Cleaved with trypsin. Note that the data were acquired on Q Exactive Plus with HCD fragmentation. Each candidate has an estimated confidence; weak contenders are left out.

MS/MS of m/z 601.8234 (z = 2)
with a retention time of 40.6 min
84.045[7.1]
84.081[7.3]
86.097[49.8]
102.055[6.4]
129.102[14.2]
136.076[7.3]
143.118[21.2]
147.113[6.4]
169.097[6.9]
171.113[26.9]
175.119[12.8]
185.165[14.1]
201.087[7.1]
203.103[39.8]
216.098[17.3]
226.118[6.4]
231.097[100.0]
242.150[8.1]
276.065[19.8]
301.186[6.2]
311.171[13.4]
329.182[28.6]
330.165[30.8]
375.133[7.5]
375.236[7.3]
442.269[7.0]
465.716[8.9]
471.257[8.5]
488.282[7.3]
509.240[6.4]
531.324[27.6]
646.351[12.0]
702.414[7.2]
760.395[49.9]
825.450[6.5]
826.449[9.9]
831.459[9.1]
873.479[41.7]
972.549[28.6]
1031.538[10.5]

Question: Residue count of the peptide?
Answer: 11 residues long.

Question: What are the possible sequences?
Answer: TEVINDGVVTR (0.99)

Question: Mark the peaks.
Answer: 175.119: y1; 375.236: y3; 531.324: y5; 646.351: y6; 760.395: y7; 873.479: y8; 972.549: y9; 231.097: b2; 330.165: b3; 203.103: a2; 84.045: immonium E-H2O; 86.097: immonium L/I; 102.055: immonium E

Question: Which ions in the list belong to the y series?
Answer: y1, y3, y5, y6, y7, y8 and y9.

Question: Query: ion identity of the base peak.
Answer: It is b2 at m/z 231.097: the first 2 residues (TE), charge 1+.